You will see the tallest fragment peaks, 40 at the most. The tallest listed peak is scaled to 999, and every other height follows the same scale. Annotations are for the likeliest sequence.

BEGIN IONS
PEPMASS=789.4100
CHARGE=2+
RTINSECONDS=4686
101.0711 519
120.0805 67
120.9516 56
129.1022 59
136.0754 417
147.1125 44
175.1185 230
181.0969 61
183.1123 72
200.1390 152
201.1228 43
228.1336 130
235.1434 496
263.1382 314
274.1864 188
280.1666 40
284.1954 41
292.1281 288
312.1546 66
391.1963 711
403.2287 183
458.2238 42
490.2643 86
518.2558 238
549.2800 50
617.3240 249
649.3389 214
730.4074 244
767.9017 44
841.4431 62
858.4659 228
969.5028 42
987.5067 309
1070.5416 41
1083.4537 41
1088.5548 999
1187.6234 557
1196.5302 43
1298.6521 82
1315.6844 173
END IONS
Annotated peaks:
mz,ion
1088.5548,y9
391.1963,b3
1187.6234,y10
101.0711,Imm-Q
235.1434,a2
136.0754,Imm-Y
263.1382,b2
987.5067,y8
292.1281,internal YQ
617.3240,y5
730.4074,y6
518.2558,y4
175.1185,y1
858.4659,y7
649.3389,y11-H2O 2+
274.1864,y2
403.2287,y3
1315.6844,y11
200.1390,internal QV-CO
228.1336,internal QV
490.2643,b4
1298.6521,y11-NH3
183.1123,internal VT-H2O
841.4431,y7-NH3
201.1228,internal VT
969.5028,y8-H2O
458.2238,internal QVTE
1070.5416,y9-H2O
Suggested sequence: VYQVTEQLVDEVR
Match confidence: 0.99
Calculated monoisotopic mass: 1576.8097 Da; Share of listed intensity explained: 92%; Residues whose order the peaks leave open: V1-Y2

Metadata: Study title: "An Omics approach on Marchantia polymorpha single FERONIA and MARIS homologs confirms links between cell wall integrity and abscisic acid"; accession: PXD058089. Sample source (organism): Marchantia polymorpha. Thalli with rhizoids ground, urea/DTT extraction, chloroform-methanol precipitation, trypsin digest; pooled library SCX StageTip fractionation; EASY-nLC 1200 C18 nanoLC, Q Exactive Plus, data-dependent Top15 HCD. The sample: run type: fraction series; material: thallus with rhizoids; pooled conditions: Tak-1, Tak-2, Mpfer-1, Mpmri-1; extract: strong cation exchange fractionation; fraction: SCX fraction 6. Proteins were cut into peptides with trypsin. Note that the data were acquired on Q Exactive Plus with HCD fragmentation.